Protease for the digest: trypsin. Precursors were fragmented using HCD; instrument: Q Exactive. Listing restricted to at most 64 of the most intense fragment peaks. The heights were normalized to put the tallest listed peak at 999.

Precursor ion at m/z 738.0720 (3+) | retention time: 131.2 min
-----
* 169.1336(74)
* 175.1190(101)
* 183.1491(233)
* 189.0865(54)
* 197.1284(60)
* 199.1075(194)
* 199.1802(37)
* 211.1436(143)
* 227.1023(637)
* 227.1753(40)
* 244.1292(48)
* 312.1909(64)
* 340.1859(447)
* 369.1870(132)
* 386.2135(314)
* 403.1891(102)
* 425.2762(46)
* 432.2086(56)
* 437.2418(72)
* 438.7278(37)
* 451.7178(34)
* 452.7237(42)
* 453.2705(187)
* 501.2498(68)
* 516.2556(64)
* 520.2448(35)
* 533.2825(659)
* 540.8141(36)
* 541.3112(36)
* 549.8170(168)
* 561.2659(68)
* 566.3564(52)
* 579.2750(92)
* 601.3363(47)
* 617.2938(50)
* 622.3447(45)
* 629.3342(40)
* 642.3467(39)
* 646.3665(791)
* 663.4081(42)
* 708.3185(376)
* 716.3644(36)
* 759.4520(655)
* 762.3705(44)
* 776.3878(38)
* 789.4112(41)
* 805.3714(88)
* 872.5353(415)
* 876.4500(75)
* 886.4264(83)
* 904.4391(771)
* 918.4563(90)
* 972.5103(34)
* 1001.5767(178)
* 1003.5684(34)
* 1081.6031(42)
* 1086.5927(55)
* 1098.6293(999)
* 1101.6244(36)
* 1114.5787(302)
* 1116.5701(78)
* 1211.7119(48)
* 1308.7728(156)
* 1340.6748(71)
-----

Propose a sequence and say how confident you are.
#1 STDKFEPVPLPEILIFPNR	99%

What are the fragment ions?
1098.6293 is y9; 646.3665 is y5; 904.4391 is b8; 533.2825 is y4; 759.4520 is y6; 227.1023 is int EP; 340.1859 is int LPE; 872.5353 is y7; 708.3185 is b6; 386.2135 is y3; 1114.5787 is b10; 183.1491 is int PL-CO; 199.1075 is int EP-CO; 453.2705 is int LPEI; 1001.5767 is y8; 549.8170 is y9 2+; 1308.7728 is y11; 211.1436 is int PL; 369.1870 is y3-NH3; 403.1891 is b7 2+; 175.1190 is y1; 579.2750 is b5; 805.3714 is b7; 886.4264 is b8-H2O; 876.4500 is a8; 169.1336 is int PV-CO; 437.2418 is int PLPE; 1340.6748 is b12; 561.2659 is b5-H2O; 501.2498 is b9 2+; 516.2556 is y4-NH3; 197.1284 is int PV; 432.2086 is b4; 189.0865 is b2; 566.3564 is int PEILI; 244.1292 is int DK; 1211.7119 is y10; 452.7237 is b8 2+; 663.4081 is int PLPEIL; 1081.6031 is y9-NH3; 227.1753 is int IL; 629.3342 is y5-NH3; 199.1802 is int IL-CO; 541.3112 is y9-H2O 2+ M+1; 540.8141 is y9-H2O 2+

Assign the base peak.
The ion y9 gives the peak at m/z 1098.6293; it corresponds to the last 9 residues (PEILIFPNR), charge 1+.

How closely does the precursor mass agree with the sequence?
The error is +0.1 ppm relative to the theoretical m/z of 738.0719.

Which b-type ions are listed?
b2, b4, b5, b6, b7, b8, b9, b10 and b12.